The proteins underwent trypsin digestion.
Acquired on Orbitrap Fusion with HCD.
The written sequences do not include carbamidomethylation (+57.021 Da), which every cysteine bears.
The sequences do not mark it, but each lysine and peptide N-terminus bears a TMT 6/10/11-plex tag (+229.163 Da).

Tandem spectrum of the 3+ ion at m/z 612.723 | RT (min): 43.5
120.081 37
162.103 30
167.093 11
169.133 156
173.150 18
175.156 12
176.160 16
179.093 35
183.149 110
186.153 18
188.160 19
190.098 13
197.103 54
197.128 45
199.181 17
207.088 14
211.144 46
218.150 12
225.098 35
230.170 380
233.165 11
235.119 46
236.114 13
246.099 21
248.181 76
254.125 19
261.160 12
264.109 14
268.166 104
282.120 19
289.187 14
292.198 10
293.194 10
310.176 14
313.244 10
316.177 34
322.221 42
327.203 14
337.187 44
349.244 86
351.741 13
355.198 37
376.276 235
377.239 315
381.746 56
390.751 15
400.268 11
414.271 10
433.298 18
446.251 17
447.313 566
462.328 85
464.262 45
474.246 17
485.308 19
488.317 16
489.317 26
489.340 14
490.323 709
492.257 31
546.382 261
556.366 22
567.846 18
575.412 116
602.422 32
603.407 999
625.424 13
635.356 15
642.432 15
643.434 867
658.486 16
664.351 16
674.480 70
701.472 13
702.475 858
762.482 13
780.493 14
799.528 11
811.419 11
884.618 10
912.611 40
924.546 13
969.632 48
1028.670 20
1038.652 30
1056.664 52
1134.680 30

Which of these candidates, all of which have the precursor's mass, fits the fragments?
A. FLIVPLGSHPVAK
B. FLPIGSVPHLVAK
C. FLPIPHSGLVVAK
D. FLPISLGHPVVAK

FLIVPLGSHPVAK, labeled A. Match counts for b and y ions: 18 for A, 5 for B, 5 for C and 5 for D.

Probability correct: 0.99
Assignments: 603.407 b3, 643.434 y4, 702.475 b4, 490.323 b2, 447.313 y2, 230.170 intact tag, 377.239 b1, 546.382 y3, 376.276 y1, 169.133 int VP-CO, 575.412 a3, 183.149 int PL-CO, 268.166 int PLG, 349.244 a1, 462.328 a2, 674.480 a4, 197.103 int SH-CO, 1056.664 b8, 969.632 b7, 211.144 int PL, 235.119 int HP, 197.128 int VP, 322.221 y4++, 912.611 b6, 120.081 Imm-F, 355.198 int PLGS, 225.098 int SH, 492.257 int PLGSH, 1134.680 y9, 1038.652 b8-H2O, 1028.670 a8, 282.120 int GSH, 567.846 y9++, 390.751 y5++, 780.493 y5, 207.088 int SH-H2O, 264.109 int GSH-H2O, 924.546 y7, 625.424 y4-H2O, 799.528 b5, 884.618 a6